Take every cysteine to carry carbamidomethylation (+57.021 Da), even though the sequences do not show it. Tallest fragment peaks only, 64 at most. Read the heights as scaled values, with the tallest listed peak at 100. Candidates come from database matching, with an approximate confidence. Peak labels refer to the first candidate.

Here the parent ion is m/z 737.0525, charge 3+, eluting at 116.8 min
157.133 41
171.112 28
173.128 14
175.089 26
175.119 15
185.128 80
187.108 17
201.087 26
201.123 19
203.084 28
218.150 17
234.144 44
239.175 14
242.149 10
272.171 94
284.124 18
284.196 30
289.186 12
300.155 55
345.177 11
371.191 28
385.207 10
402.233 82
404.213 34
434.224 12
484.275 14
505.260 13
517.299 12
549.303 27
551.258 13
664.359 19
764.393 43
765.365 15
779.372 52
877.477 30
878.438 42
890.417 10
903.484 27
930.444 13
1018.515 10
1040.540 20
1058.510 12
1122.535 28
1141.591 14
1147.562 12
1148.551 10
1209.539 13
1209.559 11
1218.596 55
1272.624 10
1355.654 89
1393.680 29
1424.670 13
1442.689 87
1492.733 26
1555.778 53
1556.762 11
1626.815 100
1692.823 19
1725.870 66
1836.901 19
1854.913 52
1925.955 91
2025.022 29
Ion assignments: y2 at 234.144, y4 at 434.224, y5 at 505.260, y8 at 903.484, y9 at 1018.515, y10 at 1147.562, y11 at 1218.596, y12 at 1355.654, y13 at 1442.689, y14 at 1555.778, y15 at 1626.815, y16 at 1725.870, y17 at 1854.913, y18 at 1925.955, y19 at 2025.022, b2 at 185.128, b3 at 284.196, b5 at 484.275, y3-H2O at 345.177, y13-H2O at 1424.670, y17-H2O at 1836.901, a2 at 157.133, internal AV at 171.112, internal LS-CO at 173.128, internal AE at 201.087, internal LS at 201.123, internal AVA at 242.149, internal VAE at 300.155, internal AVAE at 371.191, internal IEAA at 385.207
Hits: {"LAVAEVALSHAEDRIEAAESK": "99%"}
Error: -1.3 ppm; Cleavages seen: 15 of 20; Precursor neutral mass: 2208.136 Da

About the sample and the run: Species of origin: Schistosoma mansoni. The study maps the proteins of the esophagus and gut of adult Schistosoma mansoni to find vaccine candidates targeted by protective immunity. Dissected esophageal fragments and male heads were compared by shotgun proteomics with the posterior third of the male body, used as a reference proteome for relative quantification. The protein sample was treated with trypsin for digestion.